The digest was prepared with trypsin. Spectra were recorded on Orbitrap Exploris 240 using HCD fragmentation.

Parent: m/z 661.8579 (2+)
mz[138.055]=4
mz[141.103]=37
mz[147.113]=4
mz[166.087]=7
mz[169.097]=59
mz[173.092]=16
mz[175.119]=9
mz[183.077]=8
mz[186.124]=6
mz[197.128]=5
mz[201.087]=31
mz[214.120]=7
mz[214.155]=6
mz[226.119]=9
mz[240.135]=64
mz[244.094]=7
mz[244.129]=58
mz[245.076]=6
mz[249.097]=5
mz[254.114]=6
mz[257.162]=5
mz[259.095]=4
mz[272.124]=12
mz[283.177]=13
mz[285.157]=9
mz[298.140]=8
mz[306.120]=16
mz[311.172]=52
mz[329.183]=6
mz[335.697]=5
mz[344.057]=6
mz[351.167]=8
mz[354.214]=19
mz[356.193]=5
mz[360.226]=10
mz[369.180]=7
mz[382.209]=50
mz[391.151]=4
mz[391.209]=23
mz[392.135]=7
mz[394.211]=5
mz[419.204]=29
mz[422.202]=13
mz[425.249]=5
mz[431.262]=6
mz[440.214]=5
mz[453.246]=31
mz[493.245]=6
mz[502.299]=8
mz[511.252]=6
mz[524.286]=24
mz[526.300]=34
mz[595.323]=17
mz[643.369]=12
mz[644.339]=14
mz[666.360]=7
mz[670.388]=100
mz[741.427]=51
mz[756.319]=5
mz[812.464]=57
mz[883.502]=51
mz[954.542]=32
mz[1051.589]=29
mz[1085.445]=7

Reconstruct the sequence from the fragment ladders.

The precursor ion (m/z 661.8579, charge 2+) has a neutral mass of 1321.701 Da.

Start at 19.018 (water plus a proton) and follow the y series from the C-terminus:
y1 147.113: +128.095 = K
y ion 360.226: +213.113 = a mass that would fit G + R, or N + V
y ion 431.262: +71.036 = A
y ion 502.299: +71.037 = A
y ion 670.388: +168.089 = a mass that would fit A + P
y ion 741.427: +71.039 = A
y ion 812.464: +71.037 = A
y ion 883.502: +71.038 = A
y ion 954.542: +71.040 = A
y ion 1051.589: +97.047 = P
How far from the last y ion to MH+? 271.12 = a mass that would fit D + R

b series read N-terminus first; origin at a proton (1.007):
b2 201.087: +200.080 = a mass that would fit A + E
b3 272.124: +71.037 = A
b4 369.180: +97.056 = P
b5 440.214: +71.034 = A
b6 511.252: +71.038 = A

These steps get as far as {200.080}APAAAA{168.089}AA{213.113}K, leaving the gaps open.

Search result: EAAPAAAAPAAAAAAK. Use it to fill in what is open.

200.080: EA, 200.080 by calculation
168.089: PA, 168.090 by calculation
213.113: AAA, 213.111 by calculation
Its calculated mass is 1321.699 Da, and the precursor gives 1321.701.

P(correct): 0.99
Peaks accounted for: 141.10 = AP-CO internal; 147.11 = y1; 169.10 = AP internal; 173.09 = a2; 183.08 = b2-H2O; 201.09 = b2; 214.12 = AAA internal; 240.14 = AAP internal; 244.13 = a3; 254.11 = b3-H2O; 272.12 = b3; 285.16 = AAAA internal; 311.17 = AAPA internal; 335.70 = y8^2; 351.17 = b4-H2O; 360.23 = y4; 369.18 = b4; 382.21 = PAAAA internal; 422.20 = b5-H2O; 431.26 = y5; 440.21 = b5; 453.25 = PAAAAA internal; 493.25 = b6-H2O; 502.30 = y6; 511.25 = b6; 526.30 = y13^2; 670.39 = y8; 741.43 = y9; 812.46 = y10; 883.50 = y11; 954.54 = y12; 1051.59 = y13